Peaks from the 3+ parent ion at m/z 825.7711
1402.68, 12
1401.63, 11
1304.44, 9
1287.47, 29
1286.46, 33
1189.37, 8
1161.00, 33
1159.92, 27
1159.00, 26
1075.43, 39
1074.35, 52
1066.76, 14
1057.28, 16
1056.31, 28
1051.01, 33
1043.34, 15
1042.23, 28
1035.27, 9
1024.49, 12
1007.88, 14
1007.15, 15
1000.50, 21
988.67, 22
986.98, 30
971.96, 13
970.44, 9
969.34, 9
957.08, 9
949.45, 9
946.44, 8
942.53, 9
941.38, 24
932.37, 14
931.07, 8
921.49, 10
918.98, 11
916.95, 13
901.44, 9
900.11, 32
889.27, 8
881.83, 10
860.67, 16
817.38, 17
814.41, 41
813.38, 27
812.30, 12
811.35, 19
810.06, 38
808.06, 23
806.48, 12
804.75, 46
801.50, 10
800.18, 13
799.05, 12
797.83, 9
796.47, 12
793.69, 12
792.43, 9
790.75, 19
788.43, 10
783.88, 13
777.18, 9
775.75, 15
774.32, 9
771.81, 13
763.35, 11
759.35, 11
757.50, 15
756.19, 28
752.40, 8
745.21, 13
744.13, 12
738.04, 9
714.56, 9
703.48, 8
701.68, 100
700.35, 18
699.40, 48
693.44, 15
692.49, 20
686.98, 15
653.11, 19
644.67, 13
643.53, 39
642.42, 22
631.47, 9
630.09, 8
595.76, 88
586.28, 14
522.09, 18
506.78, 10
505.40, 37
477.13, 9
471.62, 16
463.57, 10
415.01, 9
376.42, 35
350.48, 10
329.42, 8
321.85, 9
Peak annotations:
376.42	y1 +K(+229.16)
505.40	y2 +E
642.42	y3 +H
699.40	y4 +G
941.38	y6 +LE
1189.37	y8 +FT
1304.44	y9 +N(+0.98)
1401.63	y10 +P
701.68	y10 2+
788.43	y12 2+ +SS
916.95	y15 2+ +LGS
756.19	b4
813.38	b5 +G
586.28	b9 2+
1286.46	b10 +N(+0.98)
1051.01	b17 2+
643.53	b10 2+ or b3
1074.35	b8 or y17 2+
700.35	y4 M+1
942.53	y6 M+1
1287.47	b10 M+1
1402.68	y10 M+1
Rank 1: (+229.16)-VWQLGSSSPN(+0.98)FTLEGHEK(+229.16)
Reliability: probable
Also possible: nothing close
PTMs: a TMT 6/10/11-plex tag on the N-terminus, deamidation on N10 and a TMT 6/10/11-plex tag on K18 | Formula: C106[13C]8H173N25[15N]2O34 | Theoretical neutral mass: 2474.2847 Da | Share of listed intensity explained: 32% | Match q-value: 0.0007 | Species: Homo sapiens | Measured neutral mass: 2474.291 Da | Stretches of unproven order: V1-Q3, F11-T12, L13-E14

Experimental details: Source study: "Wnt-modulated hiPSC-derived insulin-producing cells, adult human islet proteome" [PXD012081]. The analysed material came from Homo sapiens. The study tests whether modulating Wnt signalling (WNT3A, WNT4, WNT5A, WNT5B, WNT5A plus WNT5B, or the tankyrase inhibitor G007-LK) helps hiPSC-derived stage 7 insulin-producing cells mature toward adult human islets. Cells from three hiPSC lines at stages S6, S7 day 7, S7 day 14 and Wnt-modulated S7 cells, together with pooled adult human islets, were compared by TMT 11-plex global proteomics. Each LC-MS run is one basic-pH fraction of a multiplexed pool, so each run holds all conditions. enzyme=trypsin. The mass spectrometer used was Orbitrap Fusion, with CID as the fragmentation method. Fragment m/z values are accurate only to about 0.5.